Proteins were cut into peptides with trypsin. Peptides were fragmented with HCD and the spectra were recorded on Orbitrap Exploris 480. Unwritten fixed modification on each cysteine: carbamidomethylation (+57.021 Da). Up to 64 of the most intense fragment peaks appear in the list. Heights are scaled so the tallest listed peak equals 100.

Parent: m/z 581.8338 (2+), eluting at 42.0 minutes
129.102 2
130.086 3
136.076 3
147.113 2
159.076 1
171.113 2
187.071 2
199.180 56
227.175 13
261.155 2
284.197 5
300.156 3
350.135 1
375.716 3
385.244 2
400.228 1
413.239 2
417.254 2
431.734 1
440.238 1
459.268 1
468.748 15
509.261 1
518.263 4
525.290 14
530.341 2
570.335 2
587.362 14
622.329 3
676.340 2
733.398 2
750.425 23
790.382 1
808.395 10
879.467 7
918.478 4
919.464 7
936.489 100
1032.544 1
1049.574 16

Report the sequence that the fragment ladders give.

Precursor at m/z 581.8338 and 2+, hence neutral mass 1161.653 Da.

The y-ion series, read from the C-terminus, with a start of 19.018 (water plus a proton):
y1 147.113: +128.095 = K
y2 261.155: +114.042 = N
y3 417.254: +156.099 = R
y4 530.341: +113.087 = L/I
y5 587.362: +57.021 = G
y6 750.425: +163.063 = Y
y7 879.467: +129.042 = E
y8 936.489: +57.022 = G
y9 1049.574: +113.085 = L/I
From the last y ion to the intact peptide (MH+): 113.09 = L/I

The b ladder begins at 1.007 (a proton) and is read from the N-terminus:
b2 227.175: +226.168 = a gap consistent with L/I + L/I
b3 284.197: +57.022 = G
b4 413.239: +129.042 = E

The match is the peptide IIGEYGLRNK. Its calculated mass is 1161.651 Da. The steps do not tell L from I, so the letters chosen there are not shown by the ladders.

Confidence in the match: probable, 95%
Could also be: LIGEYGLRNK, outside chance, 5%
Assigned peaks for the first candidate: 129.102 -> y1-18, 130.086 -> y1-17, 136.076 -> immonium Y, 147.113 -> y1, 159.076 -> int(GE-28), 171.113 -> int(IG), 187.071 -> int(GE), 199.180 -> a2, 227.175 -> b2, 261.155 -> y2, 284.197 -> b3, 300.156 -> int(IGE), 350.135 -> int(GEY), 375.716 -> y6(2+), 385.244 -> a4, 400.228 -> y3-17, 413.239 -> b4, 417.254 -> y3, 440.238 -> y7(2+), 468.748 -> y8(2+), 525.290 -> y9(2+), 530.341 -> y4, 570.335 -> y5-17, 587.362 -> y5, 733.398 -> y6-17, 750.425 -> y6, 879.467 -> y7, 918.478 -> y8-18, 919.464 -> y8-17, 936.489 -> y8, 1032.544 -> y9-17, 1049.574 -> y9